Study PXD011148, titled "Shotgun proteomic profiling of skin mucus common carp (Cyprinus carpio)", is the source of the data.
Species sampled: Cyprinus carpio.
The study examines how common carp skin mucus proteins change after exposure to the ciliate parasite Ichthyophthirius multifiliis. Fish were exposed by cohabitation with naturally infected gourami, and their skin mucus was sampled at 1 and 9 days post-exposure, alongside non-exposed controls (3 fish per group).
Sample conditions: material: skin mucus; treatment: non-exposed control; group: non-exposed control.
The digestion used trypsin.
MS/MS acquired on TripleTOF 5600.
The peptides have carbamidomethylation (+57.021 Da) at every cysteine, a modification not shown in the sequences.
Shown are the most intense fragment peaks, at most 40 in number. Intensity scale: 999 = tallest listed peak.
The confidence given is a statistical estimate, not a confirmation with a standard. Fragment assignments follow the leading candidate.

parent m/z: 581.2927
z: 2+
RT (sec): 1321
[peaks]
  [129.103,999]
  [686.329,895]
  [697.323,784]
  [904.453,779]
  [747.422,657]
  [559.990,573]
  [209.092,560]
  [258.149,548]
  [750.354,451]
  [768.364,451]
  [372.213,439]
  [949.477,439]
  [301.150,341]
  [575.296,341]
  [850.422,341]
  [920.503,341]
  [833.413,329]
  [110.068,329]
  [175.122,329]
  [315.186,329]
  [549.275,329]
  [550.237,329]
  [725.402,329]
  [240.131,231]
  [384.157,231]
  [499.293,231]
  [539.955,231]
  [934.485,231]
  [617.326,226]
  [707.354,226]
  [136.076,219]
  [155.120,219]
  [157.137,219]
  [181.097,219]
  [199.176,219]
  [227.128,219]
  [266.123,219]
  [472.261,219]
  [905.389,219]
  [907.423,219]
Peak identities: y1 (175.122), y4 (549.275), y5 (686.329), y6 (833.413), y7 (904.453), b3 (258.149), b3-H2O (240.131), imm Y (136.076)
Candidates: {"SGIAFHYNPR": "99%"}
Formula: C53H76N16O14; Error: -1.6 ppm; Bonds covered: 5 of 9; Stretches of unproven order: S1-I3, Y7-P9